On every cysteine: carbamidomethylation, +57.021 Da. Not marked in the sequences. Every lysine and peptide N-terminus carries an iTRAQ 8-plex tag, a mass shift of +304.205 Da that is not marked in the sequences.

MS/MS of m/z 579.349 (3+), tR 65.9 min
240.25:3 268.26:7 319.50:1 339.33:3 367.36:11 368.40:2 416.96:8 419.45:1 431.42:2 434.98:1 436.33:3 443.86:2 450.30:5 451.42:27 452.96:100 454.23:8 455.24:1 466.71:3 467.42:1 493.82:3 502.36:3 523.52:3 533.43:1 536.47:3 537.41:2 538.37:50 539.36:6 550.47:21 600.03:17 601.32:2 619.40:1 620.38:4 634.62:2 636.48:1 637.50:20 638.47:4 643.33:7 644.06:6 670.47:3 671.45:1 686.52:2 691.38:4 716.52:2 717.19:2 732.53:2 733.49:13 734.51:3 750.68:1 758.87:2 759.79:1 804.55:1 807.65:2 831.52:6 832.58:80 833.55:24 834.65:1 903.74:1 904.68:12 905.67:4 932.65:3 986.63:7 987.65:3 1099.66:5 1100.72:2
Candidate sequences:
1) AEDLVPGLVSK (near certain, 99%)
Chemical formula: C64[13C]14H134N18[15N]2O23
Calculated mass: 1735.0341 Da
Matched intensity: 74%
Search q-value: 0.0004
Observed mass: 1735.025 Da
Order taken from the database: A1-D3, P6-G7
Interpreted peaks: 452.96 = y6++, 832.58 = b5, 538.37 = y2, 451.42 = y1, 833.55 = b5 iso1, 637.50 = y3, 600.03 = b9++, 733.49 = b4, 904.68 = y6, 416.96 = b5++, 986.63 = b7, 539.36 = y2 iso1, 1099.66 = b8, 638.47 = y3 iso1, 905.67 = y6 iso1, 620.38 = b3, 734.51 = b4 iso1, 987.65 = b7 iso1, 502.36 = y7++, 1100.72 = b8 iso1, 443.86 = y6-H2O++

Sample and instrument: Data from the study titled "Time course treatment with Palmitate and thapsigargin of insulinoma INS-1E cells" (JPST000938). This one is from Rattus rattus. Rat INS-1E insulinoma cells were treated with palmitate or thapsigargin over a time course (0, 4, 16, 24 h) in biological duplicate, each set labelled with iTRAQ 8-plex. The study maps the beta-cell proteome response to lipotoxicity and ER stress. Recorded for this sample: material: INS-1E insulinoma cells; strain: INS-1E. The protein sample was treated with trypsin for digestion. Fragmentation was carried out by CID, with LTQ Orbitrap Velos as the instrument. MS2 resolution: low (0.5 m/z tolerance).